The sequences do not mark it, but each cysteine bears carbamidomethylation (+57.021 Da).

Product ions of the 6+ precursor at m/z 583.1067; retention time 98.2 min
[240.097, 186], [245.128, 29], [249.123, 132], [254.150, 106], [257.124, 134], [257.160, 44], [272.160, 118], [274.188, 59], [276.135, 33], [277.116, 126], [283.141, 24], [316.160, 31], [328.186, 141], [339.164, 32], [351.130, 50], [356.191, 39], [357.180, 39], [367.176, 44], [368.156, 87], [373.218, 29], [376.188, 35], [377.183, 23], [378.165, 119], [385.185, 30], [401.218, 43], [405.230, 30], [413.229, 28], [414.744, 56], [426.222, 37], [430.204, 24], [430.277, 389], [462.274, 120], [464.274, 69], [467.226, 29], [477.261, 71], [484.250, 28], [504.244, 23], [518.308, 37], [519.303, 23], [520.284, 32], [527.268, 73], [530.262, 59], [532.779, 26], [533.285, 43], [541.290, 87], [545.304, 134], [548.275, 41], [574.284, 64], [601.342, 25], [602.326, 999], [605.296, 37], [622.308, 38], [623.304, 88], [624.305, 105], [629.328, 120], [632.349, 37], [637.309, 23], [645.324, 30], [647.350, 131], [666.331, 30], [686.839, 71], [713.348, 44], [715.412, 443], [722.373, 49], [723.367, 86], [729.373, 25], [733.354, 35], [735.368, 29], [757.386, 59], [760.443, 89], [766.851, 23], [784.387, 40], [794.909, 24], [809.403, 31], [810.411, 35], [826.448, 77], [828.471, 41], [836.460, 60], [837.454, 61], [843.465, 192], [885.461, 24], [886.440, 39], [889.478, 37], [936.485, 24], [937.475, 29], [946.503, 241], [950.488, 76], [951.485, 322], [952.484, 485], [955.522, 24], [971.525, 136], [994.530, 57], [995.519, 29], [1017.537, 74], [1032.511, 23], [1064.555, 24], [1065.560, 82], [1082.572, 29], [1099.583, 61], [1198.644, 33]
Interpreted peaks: y3+ 426.222 | y4+ 527.268 | y5+ 713.348 | y5++ 357.180 | y6+ 784.387 | y8+ 994.530 | y9+ 1065.560 | y9++ 533.285 | y11++ 666.331
Sequence: SDITDEQYQAFYQHIAHDHEAPLAWTHNR, 0.90
Intensity explained: 5%
Bonds covered: 7 of 28
Taxon: Cupriavidus metallidurans
Probably mixed in: FAGELEIVMR (2+, m/z 582.81): b3+ 276.135 | y3+ 405.230 | y6+ 760.443 | y7+ 889.478 | y8+ 946.503 | y9+ 1017.537

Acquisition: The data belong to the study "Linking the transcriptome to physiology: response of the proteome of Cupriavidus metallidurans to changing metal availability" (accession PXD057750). Sampled organism(s): Cupriavidus metallidurans CH34. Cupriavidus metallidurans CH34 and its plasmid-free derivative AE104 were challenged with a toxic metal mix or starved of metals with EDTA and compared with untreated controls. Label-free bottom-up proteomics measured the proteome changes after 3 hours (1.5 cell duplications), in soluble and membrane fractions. Recorded for this sample: medium: Tris-buffered mineral salt medium with sodium gluconate. For digestion, trypsin was used. The mass spectrometer used was Orbitrap Exploris 480, with HCD as the fragmentation method.